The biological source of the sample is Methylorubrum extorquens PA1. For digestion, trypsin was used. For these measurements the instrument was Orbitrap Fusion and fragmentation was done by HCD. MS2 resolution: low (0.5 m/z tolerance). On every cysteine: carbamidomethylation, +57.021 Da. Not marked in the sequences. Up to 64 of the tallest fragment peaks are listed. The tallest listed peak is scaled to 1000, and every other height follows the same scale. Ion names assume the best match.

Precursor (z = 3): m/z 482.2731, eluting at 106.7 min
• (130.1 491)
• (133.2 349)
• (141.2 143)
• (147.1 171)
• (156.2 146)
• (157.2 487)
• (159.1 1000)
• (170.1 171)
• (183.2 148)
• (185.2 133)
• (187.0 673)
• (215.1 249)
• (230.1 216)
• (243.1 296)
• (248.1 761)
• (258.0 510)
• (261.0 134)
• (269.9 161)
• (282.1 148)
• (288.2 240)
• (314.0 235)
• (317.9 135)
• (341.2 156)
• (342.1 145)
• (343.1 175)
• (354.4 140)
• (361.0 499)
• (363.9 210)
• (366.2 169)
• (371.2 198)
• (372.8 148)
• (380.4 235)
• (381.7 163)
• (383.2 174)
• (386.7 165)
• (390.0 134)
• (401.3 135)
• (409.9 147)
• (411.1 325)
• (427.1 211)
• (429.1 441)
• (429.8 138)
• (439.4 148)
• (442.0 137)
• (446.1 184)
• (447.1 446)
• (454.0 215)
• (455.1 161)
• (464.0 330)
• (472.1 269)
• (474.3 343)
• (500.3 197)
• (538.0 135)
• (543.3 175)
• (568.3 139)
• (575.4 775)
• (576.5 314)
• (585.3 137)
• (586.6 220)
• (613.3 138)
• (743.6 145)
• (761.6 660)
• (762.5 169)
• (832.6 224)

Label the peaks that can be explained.
147.1 [y1], 248.1 [y2], 361.0 [y3], 474.3 [y4], 575.4 [y5], 761.6 [y6], 832.6 [y7], 538.0 [y9^2+], 187.0 [b2], 258.0 [b3], 371.2 [b4], 500.3 [b5], 613.3 [b6], 230.1 [a3 or y2-H2O], 159.1 [imm W], 576.5 [y5 isotope], 762.5 [y6 isotope]

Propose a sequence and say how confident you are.
ADAIELAWTLITK
Match confidence: 99%
Lower-ranked matches: none close

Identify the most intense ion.
Assignment for m/z 159.1: imm W, i.e. the immonium ion of tryptophan.